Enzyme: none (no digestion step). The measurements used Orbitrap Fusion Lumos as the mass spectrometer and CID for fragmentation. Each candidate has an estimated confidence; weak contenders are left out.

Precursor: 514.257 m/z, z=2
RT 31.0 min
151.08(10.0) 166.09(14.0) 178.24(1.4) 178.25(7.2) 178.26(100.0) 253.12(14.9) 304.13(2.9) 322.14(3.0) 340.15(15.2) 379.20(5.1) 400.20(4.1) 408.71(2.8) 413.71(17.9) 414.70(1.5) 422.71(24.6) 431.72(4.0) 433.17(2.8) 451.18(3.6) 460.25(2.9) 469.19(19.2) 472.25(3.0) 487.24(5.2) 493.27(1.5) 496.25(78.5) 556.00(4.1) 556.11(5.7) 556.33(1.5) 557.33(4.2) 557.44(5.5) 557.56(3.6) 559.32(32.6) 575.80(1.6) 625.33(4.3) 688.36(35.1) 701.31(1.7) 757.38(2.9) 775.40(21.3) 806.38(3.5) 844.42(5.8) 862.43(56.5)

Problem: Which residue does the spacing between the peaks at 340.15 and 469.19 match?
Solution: The residue matching the gap of 129.04 is glutamate (E), residue mass 129.04.

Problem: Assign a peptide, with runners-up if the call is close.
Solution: RTTTVESSF (near certain, 99%)

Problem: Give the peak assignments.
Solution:
m/z 166.09: y1
m/z 253.12: y2
m/z 322.14: y3-H2O
m/z 340.15: y3
m/z 379.20: b7-H2O^2+
m/z 422.71: b8-H2O^2+
m/z 431.72: b8^2+
m/z 451.18: y4-H2O
m/z 460.25: b4
m/z 469.19: y4
m/z 559.32: b5
m/z 688.36: b6
m/z 757.38: b7-H2O
m/z 775.40: b7
m/z 844.42: b8-H2O
m/z 862.43: b8

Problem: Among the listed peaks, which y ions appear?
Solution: y1, y2, y3 and y4.

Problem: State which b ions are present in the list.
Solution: b4, b5, b6, b7 and b8.